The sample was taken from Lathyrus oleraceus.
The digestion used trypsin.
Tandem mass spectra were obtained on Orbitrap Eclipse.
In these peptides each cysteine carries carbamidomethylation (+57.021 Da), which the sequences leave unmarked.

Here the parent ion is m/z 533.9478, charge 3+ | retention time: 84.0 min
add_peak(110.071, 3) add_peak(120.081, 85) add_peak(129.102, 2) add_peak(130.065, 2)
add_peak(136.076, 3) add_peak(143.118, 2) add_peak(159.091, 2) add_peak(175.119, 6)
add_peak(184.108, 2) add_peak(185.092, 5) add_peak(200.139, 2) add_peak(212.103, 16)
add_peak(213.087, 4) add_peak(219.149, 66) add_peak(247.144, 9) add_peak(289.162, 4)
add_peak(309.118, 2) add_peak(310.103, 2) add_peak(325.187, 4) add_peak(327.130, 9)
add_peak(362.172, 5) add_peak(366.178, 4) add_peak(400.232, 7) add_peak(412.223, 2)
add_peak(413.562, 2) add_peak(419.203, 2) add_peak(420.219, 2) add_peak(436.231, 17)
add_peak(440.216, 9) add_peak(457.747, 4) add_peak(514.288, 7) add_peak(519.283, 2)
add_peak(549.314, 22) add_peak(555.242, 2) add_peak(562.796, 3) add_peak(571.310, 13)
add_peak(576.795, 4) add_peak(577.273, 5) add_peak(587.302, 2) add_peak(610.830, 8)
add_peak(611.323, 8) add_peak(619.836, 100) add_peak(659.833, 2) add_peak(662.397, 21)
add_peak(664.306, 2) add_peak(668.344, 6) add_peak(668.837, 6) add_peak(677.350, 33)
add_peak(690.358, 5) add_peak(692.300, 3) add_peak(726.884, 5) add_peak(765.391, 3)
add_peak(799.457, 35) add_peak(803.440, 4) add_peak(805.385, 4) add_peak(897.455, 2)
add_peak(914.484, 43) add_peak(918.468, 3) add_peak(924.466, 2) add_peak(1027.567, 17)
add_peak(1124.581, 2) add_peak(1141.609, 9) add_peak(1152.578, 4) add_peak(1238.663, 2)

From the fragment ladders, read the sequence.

The precursor ion (m/z 533.9478, charge 3+) has a neutral mass of 1598.822 Da.

y series, read from the C-terminus, beginning at water plus a proton (19.018):
y1 175.119: +156.101 = R
y2 289.162: +114.043 = N
y3 436.231: +147.069 = F
y4 549.314: +113.083 = L/I
y5 662.397: +113.083 = L/I
y6 799.457: +137.060 = H
y7 914.484: +115.027 = D
y8 1027.567: +113.083 = L/I
y9 1141.609: +114.042 = N
y10 1238.663: +97.054 = P
Last y ion to whole peptide (MH+): 361.17 = residues left unassigned

b ladder as read from the N-terminus, with a proton (1.007) as the base:
b2 247.144: +246.137 = perhaps F + V (order unknown)
b3 362.172: +115.028 = D

That gives [gap 246.137]DPNLDHLLFNR; these steps do not settle the rest. L stands for leucine or isoleucine, which have the same mass.

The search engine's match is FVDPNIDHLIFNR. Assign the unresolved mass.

Gap 246.137 -> FV (246.137)
The peptide's calculated mass is 1598.821 Da.

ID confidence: 0.99
Labelled peaks:
ion	m/z
imm H	110.071
imm F	120.081
y1	175.119
PN-CO internal	184.108
DP-CO internal	185.092
PN internal	212.103
DP internal	213.087
a2	219.149
b2	247.144
y2	289.162
PNI internal	325.187
DPN internal	327.130
b3	362.172
IDH internal	366.178
y6++	400.232
y10+++	413.562
y3-NH3	419.203
y3	436.231
DPNI internal	440.216
y7++	457.747
y8++	514.288
y4	549.314
y9-NH3++	562.796
y9++	571.310
PNIDH internal	577.273
y10-H2O++	610.830
y10-NH3++	611.323
y10++	619.836
y5	662.397
b6-H2O	668.344
y11-NH3++	668.837
y11++	677.350
PNIDHL internal	690.358
y12++	726.884
y6	799.457
y7-NH3	897.455
y7	914.484
y8	1027.567
y9-NH3	1124.581
y9	1141.609
y10	1238.663